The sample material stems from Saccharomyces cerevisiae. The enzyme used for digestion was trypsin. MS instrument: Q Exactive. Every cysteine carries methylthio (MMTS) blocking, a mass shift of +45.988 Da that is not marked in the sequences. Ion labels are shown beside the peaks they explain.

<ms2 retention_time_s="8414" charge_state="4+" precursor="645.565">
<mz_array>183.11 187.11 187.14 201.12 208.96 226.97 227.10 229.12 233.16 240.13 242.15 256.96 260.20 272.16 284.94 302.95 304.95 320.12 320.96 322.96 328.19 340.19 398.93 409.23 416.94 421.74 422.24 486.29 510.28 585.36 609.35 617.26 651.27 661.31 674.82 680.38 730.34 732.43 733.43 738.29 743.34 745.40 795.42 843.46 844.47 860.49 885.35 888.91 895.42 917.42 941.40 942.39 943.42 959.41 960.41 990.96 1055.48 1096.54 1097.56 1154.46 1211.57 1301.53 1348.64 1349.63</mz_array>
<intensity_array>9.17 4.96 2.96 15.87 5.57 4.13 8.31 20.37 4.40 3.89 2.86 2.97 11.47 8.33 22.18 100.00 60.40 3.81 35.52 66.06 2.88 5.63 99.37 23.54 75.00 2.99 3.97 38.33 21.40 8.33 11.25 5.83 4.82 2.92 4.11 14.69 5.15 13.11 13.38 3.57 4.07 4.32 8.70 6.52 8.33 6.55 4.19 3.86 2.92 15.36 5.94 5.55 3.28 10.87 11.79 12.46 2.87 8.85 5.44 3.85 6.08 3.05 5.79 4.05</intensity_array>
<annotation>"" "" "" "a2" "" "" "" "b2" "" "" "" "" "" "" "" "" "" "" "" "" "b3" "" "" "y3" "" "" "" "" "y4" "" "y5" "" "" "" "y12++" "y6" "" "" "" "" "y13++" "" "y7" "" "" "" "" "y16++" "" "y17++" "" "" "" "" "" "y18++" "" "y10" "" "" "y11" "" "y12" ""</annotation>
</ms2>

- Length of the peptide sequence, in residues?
  It has 24 residues.

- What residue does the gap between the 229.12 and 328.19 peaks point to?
  Here the gap is 99.07, a match for valine (V) with its residue mass of 99.07.

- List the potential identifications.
  LDVTGLFGGSFHHDGPFDAVTPHR (99%)